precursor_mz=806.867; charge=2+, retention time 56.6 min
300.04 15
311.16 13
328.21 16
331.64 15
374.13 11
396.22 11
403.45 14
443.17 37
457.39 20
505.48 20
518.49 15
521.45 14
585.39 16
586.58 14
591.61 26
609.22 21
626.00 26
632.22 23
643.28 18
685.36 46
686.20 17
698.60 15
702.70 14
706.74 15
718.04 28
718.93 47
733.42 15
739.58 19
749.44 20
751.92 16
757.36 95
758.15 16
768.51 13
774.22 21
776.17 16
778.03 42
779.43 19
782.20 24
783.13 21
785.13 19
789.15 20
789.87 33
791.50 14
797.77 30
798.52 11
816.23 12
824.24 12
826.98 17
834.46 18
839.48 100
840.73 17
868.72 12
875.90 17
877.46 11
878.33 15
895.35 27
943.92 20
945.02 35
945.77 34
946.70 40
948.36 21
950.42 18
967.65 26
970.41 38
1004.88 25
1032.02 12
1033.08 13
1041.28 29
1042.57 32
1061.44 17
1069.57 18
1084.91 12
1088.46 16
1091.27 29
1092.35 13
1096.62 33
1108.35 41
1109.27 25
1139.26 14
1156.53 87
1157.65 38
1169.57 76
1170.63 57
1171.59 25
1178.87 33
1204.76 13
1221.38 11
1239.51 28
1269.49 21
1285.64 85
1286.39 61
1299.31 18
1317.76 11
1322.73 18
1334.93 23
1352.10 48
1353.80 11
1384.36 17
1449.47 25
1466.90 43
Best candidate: NNVEDAMGNYMLNK (probable, 90%)
Elemental formula: C66H105N19O24S2
Source protein: Exophilin-5 (EXPH5, Q8NEV8)
Residues: 1056-1069
Protein's organism: Homo sapiens
Neutral mass: 1611.719 Da
Explained peaks: 839.48 y7; 1156.53 y10; 1285.64 y11; 1108.35 b10; 970.41 y8; 1157.65 y10+i; 797.77 precursor-18(2+); 1041.28 y9; 1239.51 b11; 1109.27 b10+i; 1449.47 b13-17; 782.20 y6; 774.22 b7; 457.39 b4; 643.28 b6; 328.21 b3; 300.04 a3; 521.45 y9(2+); 311.16 b3-17; 374.13 y3; 1221.38 b11-18

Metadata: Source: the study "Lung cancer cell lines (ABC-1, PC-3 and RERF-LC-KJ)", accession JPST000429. The biological material was derived from Homo sapiens. Sample conditions: strain: ABC-1; material: cells; health: lung adenocarcinoma. Protease for the digest: trypsin. Precursors were fragmented using CID; instrument: LTQ Orbitrap. MS2 resolution: low (0.5 m/z tolerance).